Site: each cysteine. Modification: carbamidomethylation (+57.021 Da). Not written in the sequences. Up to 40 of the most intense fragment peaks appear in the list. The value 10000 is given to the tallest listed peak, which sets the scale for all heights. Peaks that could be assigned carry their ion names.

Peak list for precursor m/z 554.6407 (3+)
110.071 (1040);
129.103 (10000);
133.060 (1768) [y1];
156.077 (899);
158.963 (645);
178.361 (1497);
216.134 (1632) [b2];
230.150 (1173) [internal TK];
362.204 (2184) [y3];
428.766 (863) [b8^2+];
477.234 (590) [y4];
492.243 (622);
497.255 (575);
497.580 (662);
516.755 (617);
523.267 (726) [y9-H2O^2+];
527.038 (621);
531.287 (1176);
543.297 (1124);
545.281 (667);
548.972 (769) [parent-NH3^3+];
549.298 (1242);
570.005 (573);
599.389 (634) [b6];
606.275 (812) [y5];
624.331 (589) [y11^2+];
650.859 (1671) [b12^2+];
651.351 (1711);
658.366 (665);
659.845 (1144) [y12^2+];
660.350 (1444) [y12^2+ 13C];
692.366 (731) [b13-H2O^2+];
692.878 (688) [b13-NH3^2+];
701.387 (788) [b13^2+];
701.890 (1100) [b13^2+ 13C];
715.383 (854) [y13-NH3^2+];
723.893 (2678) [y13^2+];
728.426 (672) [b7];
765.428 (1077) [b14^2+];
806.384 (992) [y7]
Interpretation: SKKAALEKSLEDTKN
Probability correct: 99%
Mods: none
Formula: C70H124N20O26
Matched intensity: 51%
Bonds covered: 11 of 14
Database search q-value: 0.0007
Protein: Keratin, type I cytoskeletal 9 (KRT9, P35527)
Taxon: Homo sapiens
Neutral mass: 1660.900 Da
Order not shown by the fragments: S1-K2, A5-L6, S9-L10

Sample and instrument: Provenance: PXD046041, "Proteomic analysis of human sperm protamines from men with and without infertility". The biological material was derived from Homo sapiens. The protein sample was treated with chymotrypsin for digestion. Acquisition was done on Orbitrap Fusion Lumos.